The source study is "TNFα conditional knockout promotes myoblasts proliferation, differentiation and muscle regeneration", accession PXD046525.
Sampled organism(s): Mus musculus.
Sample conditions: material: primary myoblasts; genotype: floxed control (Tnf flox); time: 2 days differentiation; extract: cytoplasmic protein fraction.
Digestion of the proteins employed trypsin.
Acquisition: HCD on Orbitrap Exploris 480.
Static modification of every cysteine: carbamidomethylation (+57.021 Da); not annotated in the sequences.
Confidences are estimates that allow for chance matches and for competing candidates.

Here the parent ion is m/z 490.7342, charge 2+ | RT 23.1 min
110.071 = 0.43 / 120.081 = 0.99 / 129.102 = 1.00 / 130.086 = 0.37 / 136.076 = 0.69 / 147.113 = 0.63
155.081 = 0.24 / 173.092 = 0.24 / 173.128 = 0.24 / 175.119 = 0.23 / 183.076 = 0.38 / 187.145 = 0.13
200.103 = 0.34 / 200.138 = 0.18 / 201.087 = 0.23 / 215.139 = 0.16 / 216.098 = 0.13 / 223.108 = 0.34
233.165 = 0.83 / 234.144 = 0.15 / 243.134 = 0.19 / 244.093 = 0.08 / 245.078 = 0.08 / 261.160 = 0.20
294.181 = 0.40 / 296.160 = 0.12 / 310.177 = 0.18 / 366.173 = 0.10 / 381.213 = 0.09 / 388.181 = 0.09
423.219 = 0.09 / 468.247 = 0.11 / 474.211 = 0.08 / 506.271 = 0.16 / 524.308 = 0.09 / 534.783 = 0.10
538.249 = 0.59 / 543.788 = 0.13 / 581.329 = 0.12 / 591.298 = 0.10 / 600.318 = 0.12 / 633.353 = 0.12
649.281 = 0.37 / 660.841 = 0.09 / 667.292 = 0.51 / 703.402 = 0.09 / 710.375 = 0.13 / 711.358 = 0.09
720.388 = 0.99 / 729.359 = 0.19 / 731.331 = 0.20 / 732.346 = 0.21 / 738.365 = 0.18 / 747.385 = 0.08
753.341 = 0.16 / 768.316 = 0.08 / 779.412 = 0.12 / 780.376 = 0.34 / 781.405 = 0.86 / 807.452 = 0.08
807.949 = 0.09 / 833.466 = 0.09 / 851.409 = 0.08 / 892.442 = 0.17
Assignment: EALEN[Deamidated]EFK (99%)
PTMs: deamidation on N5; Monoisotopic mass: 979.4498 Da; Mass error: +4.1 ppm; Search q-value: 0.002; Species: Mus musculus; Residues whose order the peaks leave open: none
Annotation: Imm-F (120.081), y1-18 (129.102), y1-17 (130.086), y1 (147.113), a2 (173.092), b2-18 (183.076), b2 (201.087), y2 (294.181), b3-18 (296.160), y3 (423.219), y4 (538.249), y5-18 (649.281), y5 (667.292), y6 (780.376), y7 (851.409)